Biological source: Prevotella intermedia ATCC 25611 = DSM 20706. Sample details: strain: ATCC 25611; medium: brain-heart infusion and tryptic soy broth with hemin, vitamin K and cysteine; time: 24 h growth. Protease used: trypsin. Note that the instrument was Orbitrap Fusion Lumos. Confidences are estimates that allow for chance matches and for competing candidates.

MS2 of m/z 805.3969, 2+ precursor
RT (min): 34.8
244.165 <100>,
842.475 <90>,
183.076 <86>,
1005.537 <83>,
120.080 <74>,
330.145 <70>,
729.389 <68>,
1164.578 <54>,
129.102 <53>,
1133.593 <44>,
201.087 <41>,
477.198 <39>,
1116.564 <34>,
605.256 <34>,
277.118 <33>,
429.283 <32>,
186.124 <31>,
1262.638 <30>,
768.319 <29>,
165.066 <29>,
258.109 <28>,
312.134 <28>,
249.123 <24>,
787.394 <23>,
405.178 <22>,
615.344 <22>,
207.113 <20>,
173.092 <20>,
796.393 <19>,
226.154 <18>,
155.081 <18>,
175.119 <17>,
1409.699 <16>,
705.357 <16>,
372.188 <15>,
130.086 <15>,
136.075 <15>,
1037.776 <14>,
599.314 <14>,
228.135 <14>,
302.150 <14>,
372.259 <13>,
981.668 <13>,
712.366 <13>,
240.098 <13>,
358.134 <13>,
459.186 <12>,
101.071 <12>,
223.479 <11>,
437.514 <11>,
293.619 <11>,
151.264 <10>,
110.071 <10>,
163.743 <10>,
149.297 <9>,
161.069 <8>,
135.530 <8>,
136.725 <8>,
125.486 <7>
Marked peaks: 244.165 -> y2, 372.259 -> y3, 429.283 -> y4, 615.344 -> y6, 729.389 -> y7, 842.475 -> y8, 1005.537 -> y9, 1133.593 -> y10, 1262.638 -> y11, 1409.699 -> y12, 705.357 -> y12(2+), 201.087 -> b2, 477.198 -> b4, 605.256 -> b5, 768.319 -> b6, 129.102 -> y1-H2O, 130.086 -> y1-NH3, 226.154 -> y2-H2O, 712.366 -> y7-NH3, 1116.564 -> y10-NH3, 183.076 -> b2-H2O, 330.145 -> b3-H2O, 459.186 -> b4-H2O, 173.092 -> a2, 796.393 -> parent-H2O(2+), 186.124 -> internal-GK, 228.135 -> internal-LN, 240.098 -> internal-EQ-H2O, 249.123 -> internal-FE-CO, 258.109 -> internal-EQ, 277.118 -> internal-FE, 358.134 -> internal-NGEG, 372.188 -> internal-GEGK, 405.178 -> internal-FEQ, 101.071 -> Imm-Q, 120.080 -> Imm-F, 136.075 -> Imm-Y
Putative peptide: [Acetyl]-ASFEQYLNGEGKPK
ID confidence: fairly high
Next best: none
Mods: acetylation on the N-terminus; Calculated monoisotopic mass: 1608.7784 Da; Precursor mass error: +0.5 ppm; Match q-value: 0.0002; Precursor neutral mass: 1608.779 Da; Order not shown by the fragments: A1-S2, G9-E10, P13-K14